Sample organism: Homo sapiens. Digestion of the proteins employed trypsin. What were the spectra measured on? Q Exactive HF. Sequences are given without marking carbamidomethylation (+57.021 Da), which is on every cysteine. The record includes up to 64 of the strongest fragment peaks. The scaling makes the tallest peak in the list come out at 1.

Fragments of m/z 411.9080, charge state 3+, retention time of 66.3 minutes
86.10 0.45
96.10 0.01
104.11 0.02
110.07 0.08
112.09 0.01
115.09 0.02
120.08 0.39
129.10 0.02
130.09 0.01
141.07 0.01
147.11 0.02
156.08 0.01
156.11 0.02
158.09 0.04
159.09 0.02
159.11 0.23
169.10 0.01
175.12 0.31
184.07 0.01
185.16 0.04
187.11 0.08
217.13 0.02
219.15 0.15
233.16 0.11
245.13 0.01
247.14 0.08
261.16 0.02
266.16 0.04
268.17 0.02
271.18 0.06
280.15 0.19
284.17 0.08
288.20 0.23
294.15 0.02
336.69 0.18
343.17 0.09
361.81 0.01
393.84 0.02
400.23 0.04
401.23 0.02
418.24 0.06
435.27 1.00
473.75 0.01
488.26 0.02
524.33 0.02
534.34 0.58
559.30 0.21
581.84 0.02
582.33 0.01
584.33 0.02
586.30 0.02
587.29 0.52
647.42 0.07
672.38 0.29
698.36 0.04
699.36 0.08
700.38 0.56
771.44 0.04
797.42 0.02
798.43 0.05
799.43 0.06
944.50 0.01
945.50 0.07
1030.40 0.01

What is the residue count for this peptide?
Peptide length = 10 residues.

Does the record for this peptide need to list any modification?
Yes, namely deamidation on N2.

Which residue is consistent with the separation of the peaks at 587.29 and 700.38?
The residue mass of leucine or isoleucine (L/I) is 113.08, which matches the gap of 113.09.

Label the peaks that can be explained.
| m/z | ion |
|---|---|
| 175.12 | y1 +R |
| 288.20 | y2 +I |
| 435.27 | y3 +F |
| 534.34 | y4 +V |
| 647.42 | y5 +L |
| 524.33 | y8++ +RPF |
| 581.84 | y9++ +N(+0.98) |
| 343.17 | b3 +AN(+0.98)R |
| 587.29 | b5 +PF |
| 294.15 | b5++ |
| 700.38 | b6 +L |
| 158.09 | y1-NH3 |
| 271.18 | y2-NH3 |
| 418.24 | y3-NH3 |
| 559.30 | a5 |
| 672.38 | a6 |
| 217.13 | int. PF-CO |
| 219.15 | int. VF-CO |
| 233.16 | int. FL-CO |
| 245.13 | int. PF |
| 247.14 | int. VF |
| 261.16 | int. FL |
| 401.23 | int. RPF |
| 86.10 | imm. L/I |
| 112.09 | imm. R-NH3 |
| 120.08 | imm. F |

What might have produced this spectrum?
- AN(+0.98)RPFLVFIR (prob. 0.99)

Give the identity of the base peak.
The identity of the m/z 435.27 peak is y3: the last 3 residues (FIR), charge 1+.

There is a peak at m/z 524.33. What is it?
That's y8++ at m/z 524.33, in other words the last 8 residues (RPFLVFIR), charge 2+.

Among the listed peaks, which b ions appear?
b3, b5 and b6.